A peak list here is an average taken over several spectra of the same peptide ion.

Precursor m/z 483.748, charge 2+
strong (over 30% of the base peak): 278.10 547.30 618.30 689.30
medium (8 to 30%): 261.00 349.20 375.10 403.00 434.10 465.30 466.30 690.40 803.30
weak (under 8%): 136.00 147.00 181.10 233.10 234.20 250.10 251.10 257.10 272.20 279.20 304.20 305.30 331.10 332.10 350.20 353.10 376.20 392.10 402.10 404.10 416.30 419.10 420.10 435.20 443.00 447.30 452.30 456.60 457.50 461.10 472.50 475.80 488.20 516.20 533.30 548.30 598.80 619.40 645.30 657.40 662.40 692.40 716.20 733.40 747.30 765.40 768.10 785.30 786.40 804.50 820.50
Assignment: YNAALEASK
Estimated probability: 0.99
Also possible: -
Elemental formula: C42H67N11O15
Calculated mass: 965.4818 Da
Intensity explained: 75%
Bonds covered: 6 of 8
Protein's organism: Schizosaccharomyces pombe
Residues the ladder does not order: Y1-N2, A7-S8
Fragment matches: y1 147.00 | y3 305.30 | y4 434.10 | y5 547.30 | y6 618.30 | y7 689.30 | b2 278.10 | b3 349.20 | b4 420.10 | b5 533.30 | b6 662.40 | y8-NH3 786.40 | b2-NH3 261.00 | b3-H2O 331.10 | b4-NH3 403.00 | b5-NH3 516.20 | b6-NH3 645.30 | y8 or b8-NH3 803.30 | b3 13C 350.20 | b4-NH3 13C 404.10 | y4 13C 435.20 | y5 13C 548.30 | y6 13C 619.40 | y7 13C 690.40

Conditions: The sample derives from Schizosaccharomyces pombe. MS/MS fragmentation: CID. Low-resolution MS/MS; allow 0.5 m/z on fragment masses.